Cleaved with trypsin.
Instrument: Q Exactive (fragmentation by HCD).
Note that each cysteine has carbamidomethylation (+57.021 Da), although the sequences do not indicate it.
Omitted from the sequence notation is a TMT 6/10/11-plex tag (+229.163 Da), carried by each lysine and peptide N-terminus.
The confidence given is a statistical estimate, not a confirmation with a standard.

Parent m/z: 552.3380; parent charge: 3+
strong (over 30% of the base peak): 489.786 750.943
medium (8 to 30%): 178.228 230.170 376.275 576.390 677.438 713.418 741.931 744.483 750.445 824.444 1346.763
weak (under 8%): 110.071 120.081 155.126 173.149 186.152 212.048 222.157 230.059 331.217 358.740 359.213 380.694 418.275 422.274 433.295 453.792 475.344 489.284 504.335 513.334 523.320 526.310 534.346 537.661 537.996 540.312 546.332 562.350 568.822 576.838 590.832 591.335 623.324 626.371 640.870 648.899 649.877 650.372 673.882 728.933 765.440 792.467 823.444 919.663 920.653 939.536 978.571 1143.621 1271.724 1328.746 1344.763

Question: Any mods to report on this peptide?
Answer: Modifications to report: none.

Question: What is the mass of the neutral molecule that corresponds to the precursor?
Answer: It comes to 1653.992 Da, via (m/z − 1.00728) × 3.

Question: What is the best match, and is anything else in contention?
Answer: EKFDTTVK, very strong, 99%

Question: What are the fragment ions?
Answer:
- imm. F, 120.081
- tag ion, 230.170
- a1, 331.217
- b2++, 358.740
- b1, 359.213
- y1, 376.275
- y2, 475.344
- b4++, 489.786
- b5++, 540.312
- precursor-H2O+++, 546.332
- y3, 576.390
- b6++, 590.832
- y7++, 648.899
- y4, 677.438
- y5, 792.467
- y6, 939.536
- b4, 978.571

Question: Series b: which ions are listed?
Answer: b1, b2, b4, b5 and b6.

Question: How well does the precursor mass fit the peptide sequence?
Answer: Using the theoretical m/z of 552.3376, one obtains an error of +0.7 ppm.